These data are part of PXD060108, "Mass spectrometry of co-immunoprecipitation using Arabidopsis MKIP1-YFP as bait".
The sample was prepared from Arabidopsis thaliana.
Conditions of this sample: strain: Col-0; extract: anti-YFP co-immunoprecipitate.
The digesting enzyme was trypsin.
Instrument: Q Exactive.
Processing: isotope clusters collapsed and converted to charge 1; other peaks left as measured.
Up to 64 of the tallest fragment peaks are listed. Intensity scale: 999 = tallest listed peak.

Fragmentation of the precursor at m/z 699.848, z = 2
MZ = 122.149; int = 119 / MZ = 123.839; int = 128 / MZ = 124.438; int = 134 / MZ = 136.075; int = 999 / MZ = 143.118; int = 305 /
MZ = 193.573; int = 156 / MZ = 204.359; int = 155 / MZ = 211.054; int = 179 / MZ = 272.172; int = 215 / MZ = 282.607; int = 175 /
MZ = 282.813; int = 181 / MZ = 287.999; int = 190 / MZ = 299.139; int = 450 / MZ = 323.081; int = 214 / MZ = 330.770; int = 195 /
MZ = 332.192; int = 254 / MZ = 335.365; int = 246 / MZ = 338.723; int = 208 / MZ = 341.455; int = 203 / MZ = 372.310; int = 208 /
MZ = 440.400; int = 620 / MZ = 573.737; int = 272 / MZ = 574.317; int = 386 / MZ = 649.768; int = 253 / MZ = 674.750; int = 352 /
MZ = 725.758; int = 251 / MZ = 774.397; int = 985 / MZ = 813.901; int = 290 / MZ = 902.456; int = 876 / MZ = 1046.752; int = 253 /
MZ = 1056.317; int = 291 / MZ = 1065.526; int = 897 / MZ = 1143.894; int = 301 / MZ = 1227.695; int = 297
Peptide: GIYYQAEIEGQK, probability 0.90
Modifications: none; Formula: C63H95N15O21; Matched intensity: 42%; Backbone bonds with an ion: 5 of 11; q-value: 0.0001; Observed mass: 1397.681 Da; Stretches of unproven order: G1-Y3, A6-E7, I8-E9, G10-K12
Fragment annotation: [(136.08, "imm. Y"), (774.40, "y7"), (1065.53, "y9"), (902.46, "y8"), (574.32, "y5"), (143.12, "a2"), (332.19, "y3")]